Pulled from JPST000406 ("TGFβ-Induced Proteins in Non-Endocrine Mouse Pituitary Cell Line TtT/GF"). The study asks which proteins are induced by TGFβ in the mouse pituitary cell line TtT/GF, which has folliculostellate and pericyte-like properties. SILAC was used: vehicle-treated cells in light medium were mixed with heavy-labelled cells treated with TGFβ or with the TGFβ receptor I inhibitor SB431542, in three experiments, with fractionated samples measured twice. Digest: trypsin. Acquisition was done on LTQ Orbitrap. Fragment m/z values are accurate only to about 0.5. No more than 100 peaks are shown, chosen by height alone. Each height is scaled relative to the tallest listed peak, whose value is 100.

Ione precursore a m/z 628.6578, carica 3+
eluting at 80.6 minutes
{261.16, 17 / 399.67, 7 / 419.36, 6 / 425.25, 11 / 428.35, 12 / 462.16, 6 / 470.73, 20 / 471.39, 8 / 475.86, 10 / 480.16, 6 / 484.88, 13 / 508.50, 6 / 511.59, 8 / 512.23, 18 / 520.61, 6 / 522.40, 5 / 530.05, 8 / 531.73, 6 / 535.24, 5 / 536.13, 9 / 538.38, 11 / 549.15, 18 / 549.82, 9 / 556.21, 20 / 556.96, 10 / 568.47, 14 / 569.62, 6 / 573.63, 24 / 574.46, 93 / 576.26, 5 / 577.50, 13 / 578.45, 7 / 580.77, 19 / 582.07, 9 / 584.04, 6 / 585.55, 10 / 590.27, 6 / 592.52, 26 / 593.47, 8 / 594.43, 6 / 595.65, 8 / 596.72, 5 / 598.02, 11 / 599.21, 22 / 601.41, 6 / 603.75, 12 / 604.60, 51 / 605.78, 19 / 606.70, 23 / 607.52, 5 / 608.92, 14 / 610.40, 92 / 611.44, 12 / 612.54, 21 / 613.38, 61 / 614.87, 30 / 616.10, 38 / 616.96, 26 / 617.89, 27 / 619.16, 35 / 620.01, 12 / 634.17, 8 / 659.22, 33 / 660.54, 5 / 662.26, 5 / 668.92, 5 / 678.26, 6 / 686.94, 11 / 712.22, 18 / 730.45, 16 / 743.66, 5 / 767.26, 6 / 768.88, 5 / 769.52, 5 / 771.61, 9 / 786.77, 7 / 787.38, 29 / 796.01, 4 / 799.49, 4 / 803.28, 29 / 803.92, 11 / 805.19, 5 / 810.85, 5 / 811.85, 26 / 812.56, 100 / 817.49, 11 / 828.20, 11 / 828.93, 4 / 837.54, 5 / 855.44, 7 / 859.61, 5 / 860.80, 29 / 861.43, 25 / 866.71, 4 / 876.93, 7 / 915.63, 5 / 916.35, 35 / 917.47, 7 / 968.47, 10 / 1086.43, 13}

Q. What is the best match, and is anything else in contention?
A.
#1 YPSLSLHGIEGAFSGSGAK[+6.0201] (almost certain)

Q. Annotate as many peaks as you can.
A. b(2) at 261.16, y(5) at 425.25, b(8)++ at 428.35, b(9)++ at 484.88, y(6) at 512.23, b(10)++ at 549.15, y(18)+++ at 574.46, y(13)++ at 612.54, b(12)++ at 613.38, y(7) at 659.22, y(14)++ at 668.92, b(13)++ at 686.94, y(15)++ or y(8)-H2O at 712.22, y(8) or b(14)++ at 730.45, y(16)++ at 768.88, y(9) at 787.38, y(17)++ at 812.56, b(8) at 855.44, y(18)++ at 860.80, y(10) at 916.35, y(10) M+1 at 917.47, b(9) at 968.47, y(12) at 1086.43